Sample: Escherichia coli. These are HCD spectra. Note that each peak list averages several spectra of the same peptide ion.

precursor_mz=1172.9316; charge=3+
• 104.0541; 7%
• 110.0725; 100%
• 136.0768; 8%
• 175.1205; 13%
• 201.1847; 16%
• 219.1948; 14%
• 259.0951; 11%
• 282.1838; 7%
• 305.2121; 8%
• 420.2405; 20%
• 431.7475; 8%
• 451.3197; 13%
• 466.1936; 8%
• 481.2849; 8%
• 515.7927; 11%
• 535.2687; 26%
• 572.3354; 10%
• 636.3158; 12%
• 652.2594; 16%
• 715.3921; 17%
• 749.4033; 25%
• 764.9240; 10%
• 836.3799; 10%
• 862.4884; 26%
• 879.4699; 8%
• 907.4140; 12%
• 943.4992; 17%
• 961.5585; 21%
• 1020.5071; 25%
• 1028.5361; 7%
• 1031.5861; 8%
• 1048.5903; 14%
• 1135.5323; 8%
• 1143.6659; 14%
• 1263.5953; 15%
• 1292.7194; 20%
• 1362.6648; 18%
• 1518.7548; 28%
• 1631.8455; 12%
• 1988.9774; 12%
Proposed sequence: [iTRAQ8plex]-DDTILVSIMHVNNEIGVVQDIAAIGEMC[Carbamidomethyl]R [secure, 99%]
Calculated mass: 3515.7729 Da
Backbone bonds with an ion: 22 of 28
Species: Escherichia coli
Peak annotations: immonium M = 104.0541, immonium H = 110.0725, y1+ = 175.1205, cleaved tag = 305.2121, b1+ = 420.2405, y3+ = 466.1936, b2+ = 535.2687, b3+ = 636.3158, y5+ = 652.2594, b10++ = 715.3921, b4+ = 749.4033, b11++ = 764.9240, y7+ = 836.3799, b5+ = 862.4884, y8+ = 907.4140, b14++ = 943.4992, b6+ = 961.5585, y9+ = 1020.5071, b16++ = 1028.5361, b7+ = 1048.5903, y10+ = 1135.5323, b8-H2O+ = 1143.6659, y11+ = 1263.5953, b9+ = 1292.7194, y12+ = 1362.6648, y14+ = 1518.7548, y15+ = 1631.8455, y18+ = 1988.9774